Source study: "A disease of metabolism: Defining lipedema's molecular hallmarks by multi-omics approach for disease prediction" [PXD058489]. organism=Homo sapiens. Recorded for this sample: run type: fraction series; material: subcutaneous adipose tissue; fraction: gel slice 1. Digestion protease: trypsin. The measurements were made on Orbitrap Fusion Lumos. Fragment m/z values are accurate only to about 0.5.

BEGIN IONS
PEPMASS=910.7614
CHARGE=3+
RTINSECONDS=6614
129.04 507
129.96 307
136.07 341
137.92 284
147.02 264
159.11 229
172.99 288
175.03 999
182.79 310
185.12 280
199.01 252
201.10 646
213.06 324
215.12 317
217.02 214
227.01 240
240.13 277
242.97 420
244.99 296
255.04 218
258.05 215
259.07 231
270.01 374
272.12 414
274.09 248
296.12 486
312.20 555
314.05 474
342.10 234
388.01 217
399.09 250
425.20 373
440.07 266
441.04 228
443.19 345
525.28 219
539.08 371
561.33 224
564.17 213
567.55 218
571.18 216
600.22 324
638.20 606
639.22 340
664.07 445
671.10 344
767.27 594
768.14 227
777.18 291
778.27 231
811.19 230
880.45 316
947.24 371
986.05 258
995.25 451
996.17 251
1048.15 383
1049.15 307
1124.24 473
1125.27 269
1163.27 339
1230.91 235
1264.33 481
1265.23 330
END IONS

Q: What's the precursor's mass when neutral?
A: 2729.262 Da [(m/z − 1.00728) × 3].

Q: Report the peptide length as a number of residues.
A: Its length is 22 residues.

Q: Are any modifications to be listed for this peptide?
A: Reportable modification: yes; oxidation on M7 and oxidation on M9.

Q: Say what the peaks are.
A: y1 +R 175.03, y2 +H 312.20, y3 +Q 440.07, y4 +V 539.08, y5 +V 638.20, y6 +E 767.27, y7 +L 880.45, y8 +D 995.25, y9 +E 1124.24, b2 +EK 258.05, b2-H2O 240.13, imm W 159.11, y6 iso1 768.14, y8 iso1 996.17, y9 iso1 1125.27

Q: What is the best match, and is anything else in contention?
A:
1. EKWLAEM[Oxidation]EM[Oxidation]PDTLEDLEVVQHR	0.95

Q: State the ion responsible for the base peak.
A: m/z: 175.03 | Ion: y1 | Description: the last residue (R), charge 1+

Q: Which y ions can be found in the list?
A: y1, y2, y3, y4, y5, y6, y7, y8 and y9.